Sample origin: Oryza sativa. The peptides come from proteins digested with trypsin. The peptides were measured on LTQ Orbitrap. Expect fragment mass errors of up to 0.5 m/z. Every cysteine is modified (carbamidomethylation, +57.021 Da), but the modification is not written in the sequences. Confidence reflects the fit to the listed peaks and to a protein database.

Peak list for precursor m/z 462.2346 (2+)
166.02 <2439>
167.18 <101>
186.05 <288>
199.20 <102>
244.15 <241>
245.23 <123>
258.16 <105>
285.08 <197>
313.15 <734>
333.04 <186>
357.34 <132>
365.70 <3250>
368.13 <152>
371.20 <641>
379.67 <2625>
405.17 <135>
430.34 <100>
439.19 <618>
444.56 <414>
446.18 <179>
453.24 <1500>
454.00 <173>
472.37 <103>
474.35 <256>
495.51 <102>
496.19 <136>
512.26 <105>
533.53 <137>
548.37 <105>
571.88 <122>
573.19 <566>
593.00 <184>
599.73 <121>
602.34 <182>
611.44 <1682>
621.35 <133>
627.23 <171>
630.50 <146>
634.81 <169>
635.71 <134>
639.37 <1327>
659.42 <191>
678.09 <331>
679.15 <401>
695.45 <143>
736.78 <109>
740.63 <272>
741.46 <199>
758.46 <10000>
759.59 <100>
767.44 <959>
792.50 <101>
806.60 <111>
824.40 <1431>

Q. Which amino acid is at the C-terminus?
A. That is phenylalanine (F).

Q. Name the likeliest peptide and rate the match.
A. VGKPNDFF
Confidence: very high

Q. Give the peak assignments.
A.
- 166.02: y1
- 313.15: y2
- 379.67: b7²⁺
- 453.24: p-H2O²⁺
- 611.44: b6
- 639.37: y5
- 758.46: b7
- 759.59: b7 M+1
- 767.44: y6
- 824.40: y7

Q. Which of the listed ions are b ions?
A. b6 and b7.

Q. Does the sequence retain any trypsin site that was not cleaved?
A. The peptide contains none.

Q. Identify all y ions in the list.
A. y1, y2, y5, y6 and y7.